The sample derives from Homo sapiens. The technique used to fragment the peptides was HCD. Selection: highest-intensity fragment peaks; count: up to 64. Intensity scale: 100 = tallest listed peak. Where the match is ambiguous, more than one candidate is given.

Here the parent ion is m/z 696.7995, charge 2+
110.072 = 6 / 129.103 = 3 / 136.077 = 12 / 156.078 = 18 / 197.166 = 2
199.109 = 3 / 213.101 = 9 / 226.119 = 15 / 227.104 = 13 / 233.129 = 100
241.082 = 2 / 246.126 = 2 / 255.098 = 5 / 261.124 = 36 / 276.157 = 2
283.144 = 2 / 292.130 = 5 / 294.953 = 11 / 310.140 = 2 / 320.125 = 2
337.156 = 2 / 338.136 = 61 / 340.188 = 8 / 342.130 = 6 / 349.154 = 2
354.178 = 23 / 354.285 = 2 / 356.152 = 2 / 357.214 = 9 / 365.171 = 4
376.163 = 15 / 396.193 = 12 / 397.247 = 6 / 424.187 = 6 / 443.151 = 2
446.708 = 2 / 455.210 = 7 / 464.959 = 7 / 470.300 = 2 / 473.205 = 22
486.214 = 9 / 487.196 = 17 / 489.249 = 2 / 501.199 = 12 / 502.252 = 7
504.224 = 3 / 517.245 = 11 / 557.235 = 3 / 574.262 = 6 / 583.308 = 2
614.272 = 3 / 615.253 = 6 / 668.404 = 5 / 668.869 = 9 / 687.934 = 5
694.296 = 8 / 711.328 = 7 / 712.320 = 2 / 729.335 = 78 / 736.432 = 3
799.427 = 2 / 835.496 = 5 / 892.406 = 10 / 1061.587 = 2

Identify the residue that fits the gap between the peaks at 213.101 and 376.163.
The match is tyrosine (Y): gap 163.062, residue mass 163.063.

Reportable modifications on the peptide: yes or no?
Yes. Modification(s): cyclisation to pyroglutamate on the N-terminus.

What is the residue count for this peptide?
11 residues long.

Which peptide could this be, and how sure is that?
[Gln->pyro-Glu]-QEPYYPQQYGH
ID confidence: confident, 99%
Next best: nothing close

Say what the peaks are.
y1+ +H at 156.078; y2+ +G at 213.101; y3+ +Y at 376.163; y4+ +Q at 504.224; y6+ +PQ at 729.335; y6++ at 365.171; y7+ +Y at 892.406; y7++ at 446.708; b2+ +[Gln->pyro-Glu]-QE at 241.082; b3+ +P at 338.136; b4+ +Y at 501.199; y4-H2O+ at 486.214; y4-NH3+ at 487.196; y5-NH3+ at 615.253; b3-H2O+ at 320.125; a3+ at 310.140; a4+ at 473.205; int. QYG at 349.154; int. PQQ at 354.178; int. PYY at 424.187; int. YPQQ at 517.245; int. PQQYG at 574.262; imm H at 110.072; imm Y at 136.077

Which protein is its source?
RNA guanine-N7 methyltransferase activating subunit (RAMAC, Q9BTL3), residues 96 to 106 (not unique: other genes encoding it, 1).

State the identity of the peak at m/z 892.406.
For m/z 892.406, the assignment is y7+: the last 7 residues (YPQQYGH), charge 1+.

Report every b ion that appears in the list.
b2, b3 and b4.